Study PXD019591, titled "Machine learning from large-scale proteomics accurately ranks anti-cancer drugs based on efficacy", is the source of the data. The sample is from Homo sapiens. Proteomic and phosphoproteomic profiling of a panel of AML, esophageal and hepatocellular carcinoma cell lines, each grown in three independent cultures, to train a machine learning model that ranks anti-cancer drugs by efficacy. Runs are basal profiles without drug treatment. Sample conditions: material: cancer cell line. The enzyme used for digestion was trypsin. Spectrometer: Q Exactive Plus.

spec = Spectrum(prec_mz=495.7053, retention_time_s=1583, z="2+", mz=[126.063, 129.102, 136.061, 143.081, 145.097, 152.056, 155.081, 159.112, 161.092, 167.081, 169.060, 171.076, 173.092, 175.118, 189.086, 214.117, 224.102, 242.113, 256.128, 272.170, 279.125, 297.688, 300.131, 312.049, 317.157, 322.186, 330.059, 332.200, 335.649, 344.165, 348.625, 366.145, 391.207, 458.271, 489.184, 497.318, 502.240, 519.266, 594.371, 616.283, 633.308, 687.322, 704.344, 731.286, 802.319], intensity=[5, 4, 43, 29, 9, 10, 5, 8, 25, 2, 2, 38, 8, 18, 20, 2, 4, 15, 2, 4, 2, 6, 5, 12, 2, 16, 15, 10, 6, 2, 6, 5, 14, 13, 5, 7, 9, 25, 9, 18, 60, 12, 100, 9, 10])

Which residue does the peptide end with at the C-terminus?
It is arginine (R).

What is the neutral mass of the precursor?
Using (m/z − 1.00728) × 2, the mass is 989.396 Da.

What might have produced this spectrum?
STANQS(ph)FR
Match probability: 0.99

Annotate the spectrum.
145.097 → int(TA-CO)
155.081 → int(TA-H2O)
161.092 → a2
171.076 → b2-H2O
173.092 → int(TA)
175.118 → y1
189.086 → b2
242.113 → b3-H2O
317.157 → y5-H3PO4++
322.186 → y2
366.145 → y5++
391.207 → y3-H3PO4
489.184 → y3
519.266 → y4-H3PO4
633.308 → y5-H3PO4
704.344 → y6-H3PO4
731.286 → y5
802.319 → y6

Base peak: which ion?
At m/z 704.344 the ion is y6-H3PO4, which denotes the last 6 residues (ANQSFR), charge 1+ after loss of phosphoric acid.

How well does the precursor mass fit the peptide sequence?
Calculated m/z: 495.7057; error: -0.7 ppm.

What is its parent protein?
Rho-associated protein kinase 1 (ROCK1, Q13464), residues 1336 to 1343.

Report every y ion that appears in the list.
y1, y2, y3, y5 and y6.